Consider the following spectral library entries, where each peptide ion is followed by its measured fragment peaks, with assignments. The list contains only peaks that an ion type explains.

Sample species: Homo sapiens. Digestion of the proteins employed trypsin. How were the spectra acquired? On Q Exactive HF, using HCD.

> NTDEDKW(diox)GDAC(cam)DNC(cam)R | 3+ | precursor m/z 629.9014
133.043	18	immonium C(cam)
175.120	56	y1
188.103	56	a2
199.071	35	b2-NH3
216.098	39	b2
217.082	16	int TD
244.130	41	int DK
335.151	25	y2
432.168	12	y3-NH3
449.191	91	y3
564.216	100	y4
575.187	12	b5
707.224	14	y5-NH3
724.253	100	y5
795.291	83	y6
836.794	15	y13^2+
910.314	37	y7
967.335	92	y8
1167.395	18	y9-H2O
1168.381	13	y9-NH3
1185.395	29	y9
ID confidence: 90%